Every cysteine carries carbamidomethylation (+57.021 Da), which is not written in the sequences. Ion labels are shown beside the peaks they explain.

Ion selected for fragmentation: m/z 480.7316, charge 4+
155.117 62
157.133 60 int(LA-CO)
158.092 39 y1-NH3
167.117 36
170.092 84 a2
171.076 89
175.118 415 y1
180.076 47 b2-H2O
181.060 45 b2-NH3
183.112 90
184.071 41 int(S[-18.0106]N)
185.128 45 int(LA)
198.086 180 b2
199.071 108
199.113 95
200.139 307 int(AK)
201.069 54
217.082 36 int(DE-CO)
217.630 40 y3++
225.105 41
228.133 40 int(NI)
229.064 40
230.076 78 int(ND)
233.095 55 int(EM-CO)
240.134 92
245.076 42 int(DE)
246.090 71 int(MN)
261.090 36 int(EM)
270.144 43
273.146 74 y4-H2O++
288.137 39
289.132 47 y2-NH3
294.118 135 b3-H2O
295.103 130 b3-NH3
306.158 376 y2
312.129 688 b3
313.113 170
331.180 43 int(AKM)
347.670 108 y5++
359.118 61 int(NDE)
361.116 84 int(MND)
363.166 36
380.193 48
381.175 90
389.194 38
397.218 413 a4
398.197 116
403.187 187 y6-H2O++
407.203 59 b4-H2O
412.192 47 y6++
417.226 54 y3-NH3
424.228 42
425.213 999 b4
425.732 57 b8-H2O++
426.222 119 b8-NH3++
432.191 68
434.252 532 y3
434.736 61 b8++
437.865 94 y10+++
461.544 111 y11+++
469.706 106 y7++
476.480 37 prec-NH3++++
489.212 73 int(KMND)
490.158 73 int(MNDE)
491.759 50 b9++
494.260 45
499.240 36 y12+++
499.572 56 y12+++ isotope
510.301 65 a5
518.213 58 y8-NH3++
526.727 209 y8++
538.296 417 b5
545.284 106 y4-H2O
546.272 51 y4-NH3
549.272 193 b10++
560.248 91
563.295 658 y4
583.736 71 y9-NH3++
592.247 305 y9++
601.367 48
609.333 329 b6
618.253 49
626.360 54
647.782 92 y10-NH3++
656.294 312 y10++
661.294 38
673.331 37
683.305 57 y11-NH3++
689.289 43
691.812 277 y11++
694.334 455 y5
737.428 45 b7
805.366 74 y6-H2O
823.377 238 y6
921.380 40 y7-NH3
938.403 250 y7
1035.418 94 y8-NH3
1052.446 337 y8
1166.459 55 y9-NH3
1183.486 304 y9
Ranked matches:
* QS[-18.0106]NILAKMNDEMEKMR, fairly high
Mods: dehydration on S2; Error: -4.7 ppm; Measured neutral mass: 1918.897 Da

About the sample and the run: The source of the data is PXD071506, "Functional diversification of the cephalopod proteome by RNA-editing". Species in the dataset: Homo sapiens and Doryteuthis pealeii. Protein digestion was performed with trypsin. The mass spectrometer used was Orbitrap Exploris 480, with HCD as the fragmentation method.